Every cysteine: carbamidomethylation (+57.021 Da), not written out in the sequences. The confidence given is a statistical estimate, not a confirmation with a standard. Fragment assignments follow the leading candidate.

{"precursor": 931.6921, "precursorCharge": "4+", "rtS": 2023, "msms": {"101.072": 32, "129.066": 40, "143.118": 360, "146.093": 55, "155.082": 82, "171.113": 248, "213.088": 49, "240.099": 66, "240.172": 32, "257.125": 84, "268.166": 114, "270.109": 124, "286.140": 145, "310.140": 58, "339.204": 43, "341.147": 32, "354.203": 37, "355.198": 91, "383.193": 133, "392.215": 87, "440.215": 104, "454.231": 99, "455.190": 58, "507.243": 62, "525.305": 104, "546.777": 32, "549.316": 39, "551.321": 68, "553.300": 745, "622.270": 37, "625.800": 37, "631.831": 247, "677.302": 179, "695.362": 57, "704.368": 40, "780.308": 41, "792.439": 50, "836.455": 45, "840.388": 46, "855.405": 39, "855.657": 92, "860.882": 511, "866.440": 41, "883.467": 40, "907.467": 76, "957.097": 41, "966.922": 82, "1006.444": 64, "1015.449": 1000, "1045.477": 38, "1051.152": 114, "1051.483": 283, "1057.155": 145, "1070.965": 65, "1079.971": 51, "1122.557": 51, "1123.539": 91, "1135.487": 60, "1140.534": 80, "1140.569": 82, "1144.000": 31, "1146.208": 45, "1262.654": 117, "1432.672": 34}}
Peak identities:
y4	392.215
y5 +D	507.243
y6 +D	622.270
y11²⁺	625.800
y15²⁺	860.882
y17²⁺ +PD	966.922
y18²⁺ +P	1015.449
y18³⁺	677.302
y19²⁺ +E	1079.971
y20²⁺ +Q	1144.000
b8	855.405
b11 +GLP	1122.557
y18-H2O²⁺	1006.444
y19-H2O²⁺	1070.965
y20-NH3²⁺	1135.487
int PGL	268.166
int DPG	270.109
int AVD	286.140
int PPD	310.140
int GLPS	355.198
int AVDP	383.193
int PGLPSV	551.321
Imm-Q	101.072
Proposed sequence: CPSKAVDPGLPSVKQEPPDPEEDKEENKDDSASK as its M+1 isotope (high, 90%)
Modifications: only the fixed ones
Share of listed intensity explained: 43%
Backbone bonds with an ion: 11 of 33
Species: Homo sapiens
Neutral mass: 3722.739 Da (M+1 peak)
Residues whose order the peaks leave open: C1-P8, G9-P11, S12-K14, P18-D19, P20-D23, K24-K28, S31-K34

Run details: Organism: Homo sapiens. Recorded for this sample: strain: U2OS; material: cells; method: Q Exactive HF; fraction: F1. These are HCD spectra.